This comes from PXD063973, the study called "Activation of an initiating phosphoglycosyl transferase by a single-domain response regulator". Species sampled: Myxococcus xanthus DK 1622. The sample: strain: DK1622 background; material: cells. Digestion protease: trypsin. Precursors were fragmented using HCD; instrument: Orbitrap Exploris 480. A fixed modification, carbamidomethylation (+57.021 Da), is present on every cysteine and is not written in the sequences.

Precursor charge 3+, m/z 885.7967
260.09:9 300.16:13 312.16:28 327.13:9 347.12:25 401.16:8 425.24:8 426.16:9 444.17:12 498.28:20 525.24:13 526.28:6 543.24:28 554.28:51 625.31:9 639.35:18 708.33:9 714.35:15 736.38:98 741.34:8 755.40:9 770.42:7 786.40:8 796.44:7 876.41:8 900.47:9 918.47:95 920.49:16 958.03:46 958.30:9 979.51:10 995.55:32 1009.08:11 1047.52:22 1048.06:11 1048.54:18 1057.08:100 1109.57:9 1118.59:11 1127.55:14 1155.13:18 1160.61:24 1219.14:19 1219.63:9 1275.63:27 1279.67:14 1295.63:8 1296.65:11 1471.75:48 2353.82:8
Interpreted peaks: 995.55 y9; 498.28 y9++; 1279.67 y11 +HF; 958.03 y18++; 1057.08 y20++ +PT; 1155.13 y22++ +PV; 260.09 b3 +SGD; 347.12 b4 +S; 444.17 b5 +P; 543.24 b6 +V; 741.34 b8 +PT; 1048.06 y20-H2O++; 426.16 b5-H2O; 525.24 b6-H2O; 1047.52 b12-H2O
Putative IDs:
* SGDSPVPTPGGLPTLHFPPELPISSR: strong, 90%
Mods: none
Molecular formula: C120H187N31O37
Monoisotopic mass: 2654.3704 Da
Error: -0.8 ppm
Intensity explained: 35%
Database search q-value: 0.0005
From protein: ATP-dependent helicase HrpA (hrpA, Q1D7J3)
Protein positions: 8-33
Likely also present: EAVPVDLEPLGNDQFK/2 at m/z 885.95, with 300.16 b3; 918.47 y8; 1275.63 y11; 1471.75 y13